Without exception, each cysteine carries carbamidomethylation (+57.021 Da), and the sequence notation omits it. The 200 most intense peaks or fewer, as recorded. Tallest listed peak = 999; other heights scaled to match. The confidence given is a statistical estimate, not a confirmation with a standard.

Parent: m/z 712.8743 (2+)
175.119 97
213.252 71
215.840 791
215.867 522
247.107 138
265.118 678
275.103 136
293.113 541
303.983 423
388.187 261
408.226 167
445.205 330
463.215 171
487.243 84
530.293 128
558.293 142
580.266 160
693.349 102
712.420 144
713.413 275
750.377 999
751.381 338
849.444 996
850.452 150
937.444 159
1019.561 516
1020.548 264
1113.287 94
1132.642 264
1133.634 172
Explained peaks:
408.226: y(3) +FNK
580.266: y(5) +GD
693.349: y(6) +L
750.377: y(7) +G
849.444: y(8) +V
1019.561: y(10) +GI
1132.642: y(11) +L
293.113: b(2) +EY
463.215: b(4) +LG
275.103: b(2)-H2O
388.187: b(3)-H2O
445.205: b(4)-H2O
558.293: b(5)-H2O
265.118: a(2)
751.381: y(7) M+1
850.452: y(8) M+1
Likeliest peptide: EYLGIVGLGDFNK (99%)
Calculated mass: 1423.7347 Da
Matched intensity: 64%
Backbone bonds with an ion: 8 of 12
From protein: Aspartate aminotransferase (got2b, Q7ZWF5)
Position in protein: 93-105
Organism: Danio rerio
Observed mass: 1423.734 Da
Residues the ladder does not order: E1-Y2, G9-D10, F11-K13

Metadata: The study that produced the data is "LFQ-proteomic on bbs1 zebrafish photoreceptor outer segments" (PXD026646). Species of origin: Danio rerio. The sample: material: photoreceptor outer segments (retina); genotype: bbs1 knockout; time: adult, 5 months; extract: sucrose gradient enriched outer segments. Peptides were generated by digestion with trypsin. Measured on Q Exactive HF (HCD).